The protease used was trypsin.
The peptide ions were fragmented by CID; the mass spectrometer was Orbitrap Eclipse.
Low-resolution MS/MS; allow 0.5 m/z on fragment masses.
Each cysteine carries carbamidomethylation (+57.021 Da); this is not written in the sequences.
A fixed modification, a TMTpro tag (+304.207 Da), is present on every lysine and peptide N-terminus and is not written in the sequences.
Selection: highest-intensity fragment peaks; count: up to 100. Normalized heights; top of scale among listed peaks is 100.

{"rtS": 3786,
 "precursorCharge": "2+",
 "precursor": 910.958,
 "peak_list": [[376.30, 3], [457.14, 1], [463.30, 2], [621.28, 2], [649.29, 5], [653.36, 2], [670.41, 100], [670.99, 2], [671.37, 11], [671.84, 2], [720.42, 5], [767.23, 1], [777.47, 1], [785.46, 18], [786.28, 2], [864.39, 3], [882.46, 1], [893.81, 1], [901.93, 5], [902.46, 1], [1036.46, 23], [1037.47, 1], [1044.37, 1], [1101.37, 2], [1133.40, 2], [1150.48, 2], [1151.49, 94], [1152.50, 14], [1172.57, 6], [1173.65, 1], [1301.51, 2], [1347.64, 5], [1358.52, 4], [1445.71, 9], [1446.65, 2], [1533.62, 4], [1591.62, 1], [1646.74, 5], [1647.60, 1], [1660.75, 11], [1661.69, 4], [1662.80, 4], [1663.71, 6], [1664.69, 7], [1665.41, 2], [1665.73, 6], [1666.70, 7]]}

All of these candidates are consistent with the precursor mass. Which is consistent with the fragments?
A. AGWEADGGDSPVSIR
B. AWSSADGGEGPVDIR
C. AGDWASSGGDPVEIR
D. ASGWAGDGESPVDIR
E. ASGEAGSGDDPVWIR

E, namely ASGEAGSGDDPVWIR. Matched b and y ions stand at 6 for A, 8 for B, 6 for C, 9 for D and 19 for E.

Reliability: firm
Annotated peaks: 670.41 (y5+); 1151.49 (b10+); 1036.46 (b9+); 785.46 (y6+); 1152.50 (b10+ isotope); 1445.71 (y14+); 1172.57 (y11+); 1347.64 (b12+); 720.42 (b5+); 649.29 (b4+); 901.93 (prec-H2O++); 1646.74 (b14+); 1533.62 (b13+); 1358.52 (y13+); 376.30 (b1+); 864.39 (b7+); 1133.40 (b10-H2O+); 670.99 (y13-H2O++); 1301.51 (y12+); 463.30 (b2+); 1446.65 (y14+ isotope); 786.28 (y6+ isotope); 1037.47 (b9+ isotope); 1647.60 (b14+ isotope); 882.46 (y7-H2O+); 1173.65 (y11+ isotope)